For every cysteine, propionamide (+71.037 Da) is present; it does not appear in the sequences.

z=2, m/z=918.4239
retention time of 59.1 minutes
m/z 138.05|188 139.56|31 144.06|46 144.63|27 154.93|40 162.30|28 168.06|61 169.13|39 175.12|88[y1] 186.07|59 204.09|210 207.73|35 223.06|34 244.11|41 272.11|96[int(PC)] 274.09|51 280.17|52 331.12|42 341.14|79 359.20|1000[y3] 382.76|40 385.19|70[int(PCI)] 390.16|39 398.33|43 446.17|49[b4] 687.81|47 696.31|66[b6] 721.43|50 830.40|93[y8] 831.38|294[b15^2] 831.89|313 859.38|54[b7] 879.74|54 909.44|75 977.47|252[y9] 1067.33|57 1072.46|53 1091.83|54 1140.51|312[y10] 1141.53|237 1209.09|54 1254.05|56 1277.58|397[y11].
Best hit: SSPCIHYFTGTPDPSR, good, 90%
PTMs: only the fixed ones | Chemical formula: C80H118N22O26S | Mass error: +1.3 ppm | Bond coverage: 7 of 15 | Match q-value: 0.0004 | Taxon: Homo sapiens

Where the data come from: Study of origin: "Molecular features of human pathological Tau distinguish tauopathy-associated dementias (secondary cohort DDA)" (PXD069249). In terms of species, the sample is from Homo sapiens. Recorded for this sample: material: brain tissue, Brodmann area 39; extract: sarkosyl-insoluble fraction; clinical group: corticobasal degeneration. The proteins underwent trypsin digestion. Instrument = Q Exactive HF; fragmentation = HCD.